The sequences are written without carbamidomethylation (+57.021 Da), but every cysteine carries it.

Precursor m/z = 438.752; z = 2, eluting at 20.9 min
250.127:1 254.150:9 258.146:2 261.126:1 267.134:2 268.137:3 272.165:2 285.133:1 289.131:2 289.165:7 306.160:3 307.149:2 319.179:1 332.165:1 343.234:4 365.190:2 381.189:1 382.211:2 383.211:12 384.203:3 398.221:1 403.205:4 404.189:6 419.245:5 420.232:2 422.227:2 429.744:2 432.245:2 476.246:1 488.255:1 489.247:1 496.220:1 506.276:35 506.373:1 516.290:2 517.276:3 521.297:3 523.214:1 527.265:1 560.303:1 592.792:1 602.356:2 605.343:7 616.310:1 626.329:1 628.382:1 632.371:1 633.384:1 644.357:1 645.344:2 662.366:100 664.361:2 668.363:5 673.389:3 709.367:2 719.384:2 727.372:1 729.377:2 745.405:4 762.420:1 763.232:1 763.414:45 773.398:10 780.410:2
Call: LTGVSLMR
Posterior probability: 99%
Other candidates: nothing close
Chemical formula: C37H69N11O11S; Intensity explained: 66%; Cleavages seen: 6 of 7; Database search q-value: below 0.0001; Protein's organism: Myxococcus xanthus; Observed mass: 875.489 Da; Order taken from the database: M7-R8
Labelled peaks:
* 254.150 = b3-H2O
* 258.146 = int. TGV
* 289.131 = y2-NH3
* 306.160 = y2
* 332.165 = int. SLM
* 382.211 = y7++
* 419.245 = y3
* 429.744 = precursor-H2O++
* 489.247 = y4-NH3
* 506.276 = y4
* 605.343 = y5
* 644.357 = y6-H2O
* 645.344 = y6-NH3
* 662.366 = y6
* 745.405 = y7-H2O
* 763.414 = y7
Looks chimeric with: VFHIETALNNR, charge 3, m/z 438.57; its peaks: b3 384.203, y3 403.205, y4 516.290, b5 626.329

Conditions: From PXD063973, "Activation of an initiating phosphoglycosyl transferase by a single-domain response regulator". The sample derives from Myxococcus xanthus DK 1622. Recorded for this sample: strain: DK1622 background; material: cells. The proteins were cleaved with trypsin. The instrument was Orbitrap Exploris 480, and the fragmentation method was HCD.